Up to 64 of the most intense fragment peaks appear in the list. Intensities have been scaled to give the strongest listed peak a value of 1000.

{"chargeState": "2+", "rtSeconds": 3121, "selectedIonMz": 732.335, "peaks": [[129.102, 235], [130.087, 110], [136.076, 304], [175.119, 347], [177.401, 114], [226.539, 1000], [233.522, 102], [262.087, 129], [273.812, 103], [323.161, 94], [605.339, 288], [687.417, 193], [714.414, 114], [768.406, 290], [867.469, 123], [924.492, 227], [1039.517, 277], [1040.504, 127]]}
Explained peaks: {"y1": 175.119, "y5": 605.339, "y6": 768.406, "y7": 867.469, "y8": 924.492, "y9": 1039.517, "internal NM[Oxidation]": 262.087, "imm Y": 136.076}
Candidates:
  YNM[Oxidation]DGVYGPLYR: very high, 99%
Formula: C66H94N16O20S; Calculated monoisotopic mass: 1462.6551 Da; Explained intensity: 48%; Measured neutral mass: 1462.655 Da

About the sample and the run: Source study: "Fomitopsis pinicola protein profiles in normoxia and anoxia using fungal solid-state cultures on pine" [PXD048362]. The sample was prepared from Fomitopsis pinicola. Digest: trypsin. Note that the instrument was Orbitrap Exploris 480.